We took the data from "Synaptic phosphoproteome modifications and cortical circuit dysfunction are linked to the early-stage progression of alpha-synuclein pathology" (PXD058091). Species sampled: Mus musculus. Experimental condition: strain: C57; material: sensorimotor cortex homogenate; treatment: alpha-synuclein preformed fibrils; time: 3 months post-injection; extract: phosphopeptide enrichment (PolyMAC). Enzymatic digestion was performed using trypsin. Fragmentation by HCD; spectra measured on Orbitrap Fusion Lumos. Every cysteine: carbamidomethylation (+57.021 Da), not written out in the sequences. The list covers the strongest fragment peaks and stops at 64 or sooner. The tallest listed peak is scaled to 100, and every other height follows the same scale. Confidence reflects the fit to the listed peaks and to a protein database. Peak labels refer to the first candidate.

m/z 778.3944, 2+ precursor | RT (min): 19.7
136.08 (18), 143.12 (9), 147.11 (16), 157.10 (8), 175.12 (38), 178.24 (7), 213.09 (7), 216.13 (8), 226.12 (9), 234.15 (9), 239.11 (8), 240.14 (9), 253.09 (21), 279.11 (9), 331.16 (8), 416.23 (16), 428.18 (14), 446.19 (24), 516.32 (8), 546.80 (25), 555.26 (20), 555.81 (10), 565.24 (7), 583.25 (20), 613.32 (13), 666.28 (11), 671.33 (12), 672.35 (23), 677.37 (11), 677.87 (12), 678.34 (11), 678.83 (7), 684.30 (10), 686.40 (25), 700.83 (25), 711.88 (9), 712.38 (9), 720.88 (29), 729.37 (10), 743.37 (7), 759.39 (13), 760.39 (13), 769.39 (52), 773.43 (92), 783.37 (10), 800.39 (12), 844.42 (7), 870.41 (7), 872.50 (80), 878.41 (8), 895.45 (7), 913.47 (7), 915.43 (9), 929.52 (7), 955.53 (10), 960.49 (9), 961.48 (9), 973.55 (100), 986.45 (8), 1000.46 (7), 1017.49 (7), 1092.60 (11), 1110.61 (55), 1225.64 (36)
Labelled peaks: [(175.12, "y1"), (686.40, "y7"), (773.43, "y8"), (872.50, "y9"), (973.55, "y10"), (1110.61, "y11"), (555.81, "y11 2+"), (1225.64, "y12"), (613.32, "y12 2+"), (677.37, "y13 2+"), (720.88, "y14 2+"), (331.16, "b3"), (446.19, "b4"), (583.25, "b5"), (684.30, "b6"), (783.37, "b7"), (955.53, "y10-H2O"), (1092.60, "y11-H2O"), (546.80, "y11-H2O 2+"), (711.88, "y14-H2O 2+"), (428.18, "b4-H2O"), (565.24, "b5-H2O"), (666.28, "b6-H2O"), (555.26, "a5"), (769.39, "precursor-H2O 2+"), (216.13, "SK internal"), (239.11, "HT internal"), (253.09, "DH internal"), (677.87, "y13 2+ iso1"), (712.38, "y14-H2O 2+ iso1")]
Peptide call: DSKDHTVSGNGLGIR - 99%
Modified residues: none | Mass error: -0.5 ppm | Share of listed intensity explained: 69% | Backbone bonds with an ion: 9 of 14 | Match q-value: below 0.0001 | Protein's organism: Mus musculus | Measured neutral mass: 1554.774 Da | Order taken from the database: G9-I14